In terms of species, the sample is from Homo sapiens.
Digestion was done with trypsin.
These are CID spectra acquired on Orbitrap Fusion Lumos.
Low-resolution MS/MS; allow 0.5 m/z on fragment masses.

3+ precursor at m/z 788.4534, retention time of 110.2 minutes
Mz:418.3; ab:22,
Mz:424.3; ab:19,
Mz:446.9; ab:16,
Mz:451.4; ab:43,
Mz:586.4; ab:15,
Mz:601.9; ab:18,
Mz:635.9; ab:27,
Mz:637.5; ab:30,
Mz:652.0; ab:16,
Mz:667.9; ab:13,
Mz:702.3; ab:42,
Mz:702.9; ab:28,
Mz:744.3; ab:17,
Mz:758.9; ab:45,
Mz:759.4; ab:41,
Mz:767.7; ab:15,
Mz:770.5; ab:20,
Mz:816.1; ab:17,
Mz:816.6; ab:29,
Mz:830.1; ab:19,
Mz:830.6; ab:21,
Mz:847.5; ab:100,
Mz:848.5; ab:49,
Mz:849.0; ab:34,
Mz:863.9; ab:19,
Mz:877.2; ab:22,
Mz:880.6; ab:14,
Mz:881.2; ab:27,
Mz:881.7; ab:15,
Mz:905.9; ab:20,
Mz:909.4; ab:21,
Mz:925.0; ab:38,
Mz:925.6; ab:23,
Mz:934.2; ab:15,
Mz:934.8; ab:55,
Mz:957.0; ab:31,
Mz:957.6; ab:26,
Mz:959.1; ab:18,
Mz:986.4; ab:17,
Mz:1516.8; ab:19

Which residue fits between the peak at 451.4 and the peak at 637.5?
Delta = 186.1; match: tryptophan (W) (residue mass 186.1).

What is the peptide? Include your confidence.
(tmtpro)-LPAPFEESLDLPLWK(tmtpro)
Match probability: 99%
Runners-up: none

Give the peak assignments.
451.4 → y1 +K(tmtpro)
637.5 → y2 +W
847.5 → y4 +PL
424.3 → y4^2
767.7 → y10^2
925.0 → y13^2 +APF
418.3 → b1 +(tmtpro)-L
586.4 → b3 +PA
830.6 → b5 +PF
702.3 → b10^2
1516.8 → b11 +L
758.9 → b11^2
863.9 → b13^2 +PL
957.0 → b14^2 +W
880.6 → y12-H2O^2
635.9 → b9-H2O^2
848.5 → y4 iso1

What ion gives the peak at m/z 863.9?
m/z 863.9 is identified as b13^2, representing the first 13 residues (LPAPFEESLDLPL), charge 2+.